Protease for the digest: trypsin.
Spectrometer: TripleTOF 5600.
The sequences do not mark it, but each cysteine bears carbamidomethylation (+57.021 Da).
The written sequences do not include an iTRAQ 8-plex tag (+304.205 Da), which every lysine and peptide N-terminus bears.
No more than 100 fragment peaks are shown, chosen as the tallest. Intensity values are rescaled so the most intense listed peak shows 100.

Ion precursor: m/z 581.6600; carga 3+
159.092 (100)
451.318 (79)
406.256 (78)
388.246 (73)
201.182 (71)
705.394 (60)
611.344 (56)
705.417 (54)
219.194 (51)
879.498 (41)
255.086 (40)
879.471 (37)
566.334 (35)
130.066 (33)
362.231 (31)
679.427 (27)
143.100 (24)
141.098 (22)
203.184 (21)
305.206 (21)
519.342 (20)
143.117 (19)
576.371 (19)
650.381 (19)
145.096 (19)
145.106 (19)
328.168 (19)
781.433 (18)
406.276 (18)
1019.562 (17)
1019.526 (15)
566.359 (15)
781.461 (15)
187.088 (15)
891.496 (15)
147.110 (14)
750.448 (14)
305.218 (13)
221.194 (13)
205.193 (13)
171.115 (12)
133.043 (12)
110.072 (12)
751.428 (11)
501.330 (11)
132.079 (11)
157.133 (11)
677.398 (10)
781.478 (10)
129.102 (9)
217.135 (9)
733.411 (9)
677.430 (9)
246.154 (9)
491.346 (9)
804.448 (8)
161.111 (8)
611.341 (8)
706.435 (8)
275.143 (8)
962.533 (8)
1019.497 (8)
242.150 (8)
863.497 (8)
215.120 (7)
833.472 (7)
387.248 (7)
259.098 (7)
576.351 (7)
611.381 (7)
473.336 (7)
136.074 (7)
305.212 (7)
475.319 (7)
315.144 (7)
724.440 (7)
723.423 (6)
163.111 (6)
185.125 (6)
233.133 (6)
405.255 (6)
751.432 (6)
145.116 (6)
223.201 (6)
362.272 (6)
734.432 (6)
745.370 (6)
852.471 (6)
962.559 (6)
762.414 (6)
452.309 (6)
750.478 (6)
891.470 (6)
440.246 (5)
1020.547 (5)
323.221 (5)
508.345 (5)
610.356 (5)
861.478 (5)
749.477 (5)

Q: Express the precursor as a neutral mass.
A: Taking the proton mass 1.00728 off the m/z and then multiplying by 3 gives 1741.958 Da.

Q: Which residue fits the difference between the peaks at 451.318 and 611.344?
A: That is a gap of 160.026, so it matches cysteine (C) with carbamidomethylation (residue mass 160.031).

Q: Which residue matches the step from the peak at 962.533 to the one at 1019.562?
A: That is a gap of 57.029, so it matches glycine (G) (residue mass 57.021).

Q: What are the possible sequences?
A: TLGEWAGLCK
Conf.: 0.99

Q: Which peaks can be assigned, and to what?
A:
133.043,C(cam) immonium
159.092,W immonium
242.150,internal-AGL
305.218,cleaved tag
406.256,b1
451.318,y1
491.346,a2
501.330,b2-H2O
519.342,b2
576.371,b3
611.344,y2
705.417,b4
724.440,y3
781.461,y4
863.497,a5
891.496,b5
962.533,b6
1019.562,b7

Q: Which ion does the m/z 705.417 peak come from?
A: At m/z 705.417: b4, corresponding to the first 4 residues (TLGE), charge 1+.

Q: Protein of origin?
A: 40S ribosomal protein S12 (Ahy_B09g094638, A0A444XBV0), residues 94 to 103; the same sequence is also encoded elsewhere (other genes: 2).

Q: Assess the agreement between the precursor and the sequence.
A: The deviation from the calculated m/z of 581.6622 is -3.7 ppm.